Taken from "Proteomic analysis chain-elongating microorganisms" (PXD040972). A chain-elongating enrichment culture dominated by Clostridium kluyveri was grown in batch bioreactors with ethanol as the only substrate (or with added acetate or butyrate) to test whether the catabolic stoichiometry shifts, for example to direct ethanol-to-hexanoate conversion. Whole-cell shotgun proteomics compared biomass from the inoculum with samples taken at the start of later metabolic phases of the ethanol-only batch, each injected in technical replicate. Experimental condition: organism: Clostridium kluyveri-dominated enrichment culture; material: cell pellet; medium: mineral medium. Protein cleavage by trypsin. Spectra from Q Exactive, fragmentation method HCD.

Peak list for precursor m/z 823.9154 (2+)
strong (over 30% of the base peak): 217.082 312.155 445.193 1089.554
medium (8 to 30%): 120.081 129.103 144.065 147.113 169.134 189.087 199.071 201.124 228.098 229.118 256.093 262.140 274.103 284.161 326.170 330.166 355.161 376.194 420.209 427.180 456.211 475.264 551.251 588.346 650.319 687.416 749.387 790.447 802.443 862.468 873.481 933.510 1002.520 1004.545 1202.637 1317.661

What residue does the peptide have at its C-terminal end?
It is arginine (R).

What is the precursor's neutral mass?
(m/z − 1.00728) × 2 = 1645.816 Da.

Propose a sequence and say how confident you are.
DTIDISEADVIVSGGR (0.99)

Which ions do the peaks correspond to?
a2+ 189.087
b2-H2O+ 199.071
int(IS) 201.124
b2+ 217.082
int(ID) 229.118
b3-H2O+ 312.155
b3+ 330.166
y4+ 376.194
b4-H2O+ 427.180
b4+ 445.193
y5+ 475.264
y6+ 588.346
y7+ 687.416
y8+ 802.443
y9+ 873.481
y10+ 1002.520
y11+ 1089.554
y12+ 1202.637
y13+ 1317.661

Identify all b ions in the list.
b2, b3 and b4.

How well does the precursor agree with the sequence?
The calculated m/z comes out at 823.9152, for an error of +0.2 ppm.